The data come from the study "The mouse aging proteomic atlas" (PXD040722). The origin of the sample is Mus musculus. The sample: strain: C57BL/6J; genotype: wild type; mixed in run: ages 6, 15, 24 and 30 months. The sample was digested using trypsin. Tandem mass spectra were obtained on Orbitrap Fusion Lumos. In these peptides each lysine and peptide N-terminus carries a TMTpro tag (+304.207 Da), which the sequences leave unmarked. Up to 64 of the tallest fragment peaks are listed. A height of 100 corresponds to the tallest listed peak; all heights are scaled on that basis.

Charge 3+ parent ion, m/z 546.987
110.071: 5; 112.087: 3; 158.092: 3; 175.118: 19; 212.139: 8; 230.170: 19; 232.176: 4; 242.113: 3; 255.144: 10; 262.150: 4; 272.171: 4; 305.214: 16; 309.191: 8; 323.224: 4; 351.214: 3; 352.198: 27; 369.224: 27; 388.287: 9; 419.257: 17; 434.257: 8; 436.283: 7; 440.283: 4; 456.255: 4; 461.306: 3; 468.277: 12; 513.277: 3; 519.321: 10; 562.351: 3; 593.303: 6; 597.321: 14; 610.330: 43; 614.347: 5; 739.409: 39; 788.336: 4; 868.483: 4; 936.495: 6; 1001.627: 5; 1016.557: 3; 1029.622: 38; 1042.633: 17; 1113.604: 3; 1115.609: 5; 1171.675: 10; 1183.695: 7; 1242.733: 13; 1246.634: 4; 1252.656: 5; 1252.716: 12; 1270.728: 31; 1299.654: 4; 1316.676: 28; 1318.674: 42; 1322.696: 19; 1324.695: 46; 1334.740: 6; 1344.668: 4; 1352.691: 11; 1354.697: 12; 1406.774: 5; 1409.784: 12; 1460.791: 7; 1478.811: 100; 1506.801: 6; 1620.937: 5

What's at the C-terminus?
That is arginine (R).

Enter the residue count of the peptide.
It contains 9 residues.

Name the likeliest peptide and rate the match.
YEKPGSPPR (prob. 99%)

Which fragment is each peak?
175.12 is y1, 272.17 is y2, 369.22 is y3, 456.26 is y4, 513.28 is y5, 610.33 is y6, 1042.63 is y7, 1171.68 is y8, 468.28 is b1, 597.32 is b2, 1029.62 is b3, 1183.70 is b5, 1270.73 is b6, 158.09 is y1-NH3, 255.14 is y2-NH3, 351.21 is y3-H2O, 352.20 is y3-NH3, 593.30 is y6-NH3, 1252.72 is b6-H2O, 440.28 is a1, 1001.63 is a3, 1242.73 is a6, 242.11 is int(PGS), 112.09 is immonium R-NH3, 305.21 is cleaved tag

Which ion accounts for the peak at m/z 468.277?
m/z 468.277, ion b1, the first residue (Y), charge 1+.

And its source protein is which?
Fibronectin (Fn1, P11276), residues 2027 to 2035.